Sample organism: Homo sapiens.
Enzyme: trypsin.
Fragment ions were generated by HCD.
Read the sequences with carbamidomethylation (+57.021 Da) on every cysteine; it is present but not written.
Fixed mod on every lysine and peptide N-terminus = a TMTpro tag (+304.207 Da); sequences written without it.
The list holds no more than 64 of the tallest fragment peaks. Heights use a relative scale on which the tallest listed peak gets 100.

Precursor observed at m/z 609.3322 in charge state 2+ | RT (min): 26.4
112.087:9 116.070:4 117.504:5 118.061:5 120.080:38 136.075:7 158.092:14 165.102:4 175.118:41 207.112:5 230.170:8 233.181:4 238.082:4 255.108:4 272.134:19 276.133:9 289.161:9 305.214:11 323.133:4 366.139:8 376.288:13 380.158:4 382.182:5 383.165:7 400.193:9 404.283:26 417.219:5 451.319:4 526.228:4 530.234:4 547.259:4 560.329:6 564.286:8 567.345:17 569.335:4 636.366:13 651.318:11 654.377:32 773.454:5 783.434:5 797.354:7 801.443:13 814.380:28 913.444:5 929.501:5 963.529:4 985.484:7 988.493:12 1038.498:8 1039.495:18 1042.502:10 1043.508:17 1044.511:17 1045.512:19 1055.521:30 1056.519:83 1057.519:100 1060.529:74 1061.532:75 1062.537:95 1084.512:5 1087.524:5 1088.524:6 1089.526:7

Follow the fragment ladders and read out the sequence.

With m/z 609.3322 and charge 2+, the precursor has a neutral mass of 1216.650 Da.

The y-ion series, read from the C-terminus, with a start of 19.018 (water plus a proton):
y1 175.118: +156.100 = R
y2 289.161: +114.043 = N
y3 417.219: +128.058 = Q
y4 564.286: +147.067 = F
y5 651.318: +87.032 = S
y6 814.380: +163.062 = Y
Subtract the last y ion from the whole peptide (MH+): 403.28 = V with the terminal +304.21

b ladder, read from the N-terminal end, beginning with a proton (1.007):
b1 404.283: +403.276 = V with the terminal +304.21
b2 567.345: +163.062 = Y
b3 654.377: +87.032 = S
b4 801.443: +147.066 = F
b5 929.501: +128.058 = Q
Going from the last b ion to the whole peptide (MH+ minus water): 270.15 = possibly N + R

Calculated mass 1216.653 Da; matched peptide VYSFQNR.

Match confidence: 99%
Fragment ions:
- 112.087: R-NH3 immonium
- 120.080: F immonium
- 136.075: Y immonium
- 158.092: y1-NH3
- 175.118: y1
- 272.134: y2-NH3
- 289.161: y2
- 305.214: cleaved tag
- 376.288: a1
- 400.193: y3-NH3
- 404.283: b1
- 417.219: y3
- 526.228: internal YSFQ
- 547.259: y4-NH3
- 564.286: y4
- 567.345: b2
- 636.366: b3-H2O
- 651.318: y5
- 654.377: b3
- 773.454: a4
- 783.434: b4-H2O
- 797.354: y6-NH3
- 801.443: b4
- 814.380: y6
- 929.501: b5